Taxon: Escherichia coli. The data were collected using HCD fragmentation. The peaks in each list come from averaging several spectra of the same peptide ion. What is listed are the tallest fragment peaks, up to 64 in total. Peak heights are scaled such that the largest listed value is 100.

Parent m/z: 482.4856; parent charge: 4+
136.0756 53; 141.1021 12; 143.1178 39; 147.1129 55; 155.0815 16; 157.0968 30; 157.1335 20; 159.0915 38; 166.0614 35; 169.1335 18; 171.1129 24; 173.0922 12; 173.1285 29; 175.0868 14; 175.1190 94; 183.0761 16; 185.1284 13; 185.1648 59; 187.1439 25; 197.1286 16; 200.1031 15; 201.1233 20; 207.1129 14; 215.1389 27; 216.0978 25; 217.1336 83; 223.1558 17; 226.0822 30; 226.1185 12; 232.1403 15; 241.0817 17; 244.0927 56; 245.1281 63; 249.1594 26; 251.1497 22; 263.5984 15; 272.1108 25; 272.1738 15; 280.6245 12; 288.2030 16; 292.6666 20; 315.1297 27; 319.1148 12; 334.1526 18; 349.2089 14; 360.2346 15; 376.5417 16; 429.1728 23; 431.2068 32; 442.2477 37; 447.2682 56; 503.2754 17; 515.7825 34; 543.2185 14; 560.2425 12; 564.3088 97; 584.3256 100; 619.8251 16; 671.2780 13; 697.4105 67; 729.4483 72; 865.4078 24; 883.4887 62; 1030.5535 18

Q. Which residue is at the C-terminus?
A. That is arginine (R).

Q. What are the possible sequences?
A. NEANNQEPFWLHSGKR (99%)

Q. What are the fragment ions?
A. 584.3256 = y5, 564.3088 = y9++, 175.1190 = y1, 217.1336 = internal PF-CO, 697.4105 = y6, 245.1281 = internal PF, 883.4887 = y7, 244.0927 = b2, 447.2682 = y4, 159.0915 = imm W, 442.2477 = y7++, 515.7825 = y8++, 431.2068 = internal PFW, 226.0822 = b2-H2O, 315.1297 = b3, 216.0978 = a2, 429.1728 = b4, 251.1497 = internal LH, 292.6666 = y5++, 334.1526 = internal FW, 1030.5535 = y8, 223.1558 = internal LH-CO, 376.5417 = y9+++, 619.8251 = y10-H2O++, 360.2346 = y3, 543.2185 = b5, 349.2089 = y6++, 671.2780 = b6, 560.2425 = internal EPFW

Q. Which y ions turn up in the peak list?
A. y1, y3, y4, y5, y6, y7, y8 and y9.